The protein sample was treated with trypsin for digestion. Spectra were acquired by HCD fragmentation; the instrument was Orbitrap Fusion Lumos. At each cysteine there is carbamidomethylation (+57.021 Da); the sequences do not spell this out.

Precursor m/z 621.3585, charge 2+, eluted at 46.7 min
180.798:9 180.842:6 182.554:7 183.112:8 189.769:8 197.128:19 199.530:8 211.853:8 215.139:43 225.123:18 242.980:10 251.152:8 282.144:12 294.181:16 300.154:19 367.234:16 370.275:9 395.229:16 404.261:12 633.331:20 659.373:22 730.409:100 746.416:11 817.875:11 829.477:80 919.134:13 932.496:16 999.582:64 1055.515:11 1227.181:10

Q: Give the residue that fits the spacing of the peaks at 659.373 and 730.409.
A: The separation is 71.036, consistent with alanine (A) at residue mass 71.037.

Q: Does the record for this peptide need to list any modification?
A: No reportable modification.

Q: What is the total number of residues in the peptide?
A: Length: 11 residues.

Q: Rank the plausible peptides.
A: EIGLVAEELLR, 99%

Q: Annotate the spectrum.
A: 215.139 (a2+), 225.123 (b2-H2O+), 282.144 (b3-H2O+), 300.154 (b3+), 395.229 (b4-H2O+), 659.373 (y5+), 730.409 (y6+), 829.477 (y7+), 999.582 (y9+)
Probably co-isolated: LNDDVNEEWINDKTR (3+), giving 404.261 (y3+), 633.331 (y5+), 746.416 (y6+), 932.496 (y7+)